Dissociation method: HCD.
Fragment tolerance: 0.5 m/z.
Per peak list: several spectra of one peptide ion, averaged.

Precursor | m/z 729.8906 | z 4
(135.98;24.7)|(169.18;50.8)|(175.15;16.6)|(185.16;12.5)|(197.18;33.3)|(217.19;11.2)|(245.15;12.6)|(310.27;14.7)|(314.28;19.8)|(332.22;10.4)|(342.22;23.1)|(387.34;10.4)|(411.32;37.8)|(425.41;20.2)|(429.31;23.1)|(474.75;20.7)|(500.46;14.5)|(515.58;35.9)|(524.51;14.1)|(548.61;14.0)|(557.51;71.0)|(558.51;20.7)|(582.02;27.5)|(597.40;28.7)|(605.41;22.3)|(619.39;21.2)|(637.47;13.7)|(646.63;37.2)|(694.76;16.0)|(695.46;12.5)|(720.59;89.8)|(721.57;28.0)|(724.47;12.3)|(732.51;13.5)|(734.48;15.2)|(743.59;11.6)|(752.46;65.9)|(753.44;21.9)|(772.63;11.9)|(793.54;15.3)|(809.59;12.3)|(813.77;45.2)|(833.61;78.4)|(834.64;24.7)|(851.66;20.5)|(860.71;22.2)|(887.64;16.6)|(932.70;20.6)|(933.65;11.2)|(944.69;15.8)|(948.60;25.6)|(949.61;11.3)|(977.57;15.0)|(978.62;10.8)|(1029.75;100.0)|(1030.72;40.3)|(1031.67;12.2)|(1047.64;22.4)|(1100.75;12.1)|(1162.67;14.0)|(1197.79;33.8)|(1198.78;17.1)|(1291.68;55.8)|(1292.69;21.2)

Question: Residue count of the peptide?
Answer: The peptide is 27 residues long.

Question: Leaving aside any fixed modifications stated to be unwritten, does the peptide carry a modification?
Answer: Nope.

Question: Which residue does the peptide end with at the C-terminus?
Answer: Arginine, R.

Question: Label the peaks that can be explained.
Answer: 175.15: y1 +R | 387.34: y3 +VL | 500.46: y4 +L | 557.51: y5 +G | 720.59: y6 +Y | 833.61: y7 +L | 932.70: y8 +V | 1029.75: y9 +P | 515.58: y9++ | 1100.75: y10 +A | 1197.79: y11 +P | 813.77: y15++ | 605.41: b6 | 752.46: b7 +F | 425.41: b8++ +P | 948.60: b9 +V | 474.75: b9++ | 1047.64: b10 +V | 524.51: b10++ | 1162.67: b11 +D | 582.02: b11++ | 1291.68: b12 +E | 646.63: b12++ | 743.59: b14++ +PP | 860.71: b16++ +FS | 944.69: b18++ +PA | 185.16: b2-H2O | 851.66: b16-H2O++ | 724.47: a7 | 734.48: b7-H2O or b14-H2O++ | 558.51: y5 13C | 721.57: y6 13C | 753.44: b7 13C | 834.64: y7 13C | 933.65: y8 13C | 949.61: b9 13C | 1030.72: y9 13C | 1198.78: y11 13C | 1292.69: b12 13C

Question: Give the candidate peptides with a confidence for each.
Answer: TTGHHAFPVVDEPPFSPAPVLYGLVLR
Estimated confidence: almost certain

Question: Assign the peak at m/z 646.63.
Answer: The peak at m/z 646.63 is the ion b12++, which here means the first 12 residues (TTGHHAFPVVDE), charge 2+.

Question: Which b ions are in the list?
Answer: b6, b7, b8, b9, b10, b11, b12, b14, b16 and b18.

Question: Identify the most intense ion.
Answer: The ion y9 gives the peak at m/z 1029.75; it corresponds to the last 9 residues (PVLYGLVLR), charge 1+.

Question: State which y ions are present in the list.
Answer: y1, y3, y4, y5, y6, y7, y8, y9, y10, y11 and y15.